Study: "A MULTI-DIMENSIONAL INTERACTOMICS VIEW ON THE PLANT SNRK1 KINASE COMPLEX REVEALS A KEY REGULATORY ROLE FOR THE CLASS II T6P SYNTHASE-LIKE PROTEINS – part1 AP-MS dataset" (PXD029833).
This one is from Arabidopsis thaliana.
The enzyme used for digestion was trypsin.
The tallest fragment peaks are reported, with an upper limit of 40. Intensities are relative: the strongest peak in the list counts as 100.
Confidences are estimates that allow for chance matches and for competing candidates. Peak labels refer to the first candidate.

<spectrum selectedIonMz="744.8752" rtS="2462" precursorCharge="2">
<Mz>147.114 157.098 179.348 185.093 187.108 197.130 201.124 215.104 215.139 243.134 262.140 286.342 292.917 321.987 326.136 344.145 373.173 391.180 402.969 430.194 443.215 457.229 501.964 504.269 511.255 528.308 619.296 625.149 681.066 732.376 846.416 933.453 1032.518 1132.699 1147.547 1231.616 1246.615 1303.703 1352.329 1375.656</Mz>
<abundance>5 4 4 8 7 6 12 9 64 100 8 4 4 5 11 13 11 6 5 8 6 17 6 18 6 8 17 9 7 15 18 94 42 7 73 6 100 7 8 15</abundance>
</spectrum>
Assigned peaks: 147.114 (y1 +K); 262.140 (y2 +D); 391.180 (y3 +E); 504.269 (y4 +I); 619.296 (y5 +D); 732.376 (y6 +L); 846.416 (y7 +N); 933.453 (y8 +S); 1032.518 (y9 +V); 1147.547 (y10 +D); 1246.615 (y11 +V); 1375.656 (y12 +E); 243.134 (b2 +IE); 457.229 (b4 +VD); 373.173 (y3-H2O); 215.139 (a2); 187.108 (internal VS); 215.104 (internal VD); 326.136 (internal EVD-H2O); 344.145 (internal EVD); 430.194 (internal SNLD); 443.215 (internal EVDV)
Match: IEVDVSNLDIEDK
Certainty: 99%
Mods: none | Monoisotopic mass: 1487.7355 Da | Bond coverage: 12 of 12 | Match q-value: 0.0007 | Precursor neutral mass: 1487.736 Da